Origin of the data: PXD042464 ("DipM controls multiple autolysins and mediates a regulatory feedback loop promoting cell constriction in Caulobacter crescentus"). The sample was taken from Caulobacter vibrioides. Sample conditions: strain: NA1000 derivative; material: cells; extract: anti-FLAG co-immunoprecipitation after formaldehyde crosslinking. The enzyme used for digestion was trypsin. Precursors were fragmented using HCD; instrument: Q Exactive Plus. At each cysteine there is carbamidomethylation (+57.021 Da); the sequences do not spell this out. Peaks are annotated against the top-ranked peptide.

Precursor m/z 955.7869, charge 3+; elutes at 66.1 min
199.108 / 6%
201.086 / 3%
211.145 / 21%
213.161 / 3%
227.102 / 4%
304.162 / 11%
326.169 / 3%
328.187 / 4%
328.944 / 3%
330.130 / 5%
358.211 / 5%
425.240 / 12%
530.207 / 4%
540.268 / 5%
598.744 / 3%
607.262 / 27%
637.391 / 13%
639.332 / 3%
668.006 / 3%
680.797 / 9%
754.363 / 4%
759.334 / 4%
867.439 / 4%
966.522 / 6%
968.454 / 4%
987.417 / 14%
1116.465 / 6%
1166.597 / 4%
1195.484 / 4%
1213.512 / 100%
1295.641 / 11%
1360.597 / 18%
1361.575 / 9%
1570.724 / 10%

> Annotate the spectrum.
304.162 y2 +ER; 759.334 y5 +YYE; 987.417 y7 +NN; 1116.465 y8 +E; 1213.512 y9 +P; 607.262 y9^2+; 1360.597 y10 +F; 680.797 y10^2+; 1570.724 y12 +PL; 213.161 b2 +IV; 328.187 b3 +D; 425.240 b4 +P; 637.391 b6 +LV; 867.439 b8 +DD; 966.522 b9 +V; 1166.597 b11 +AE; 1295.641 b12 +E; 598.744 y9-NH3^2+; 199.108 int. EP-CO; 201.086 int. AE; 211.145 int. PL; 227.102 int. EP; 326.169 int. DPL; 330.130 int. VDD; 358.211 int. PLF; 540.268 int. PLVDD; 639.332 int. PLVDDV

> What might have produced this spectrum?
1. IVDPLVDDVAEEPLFPENNYYEER: 0.99

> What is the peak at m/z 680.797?
m/z 680.797 is labelled y10^2+, which refers to the last 10 residues (FPENNYYEER), charge 2+.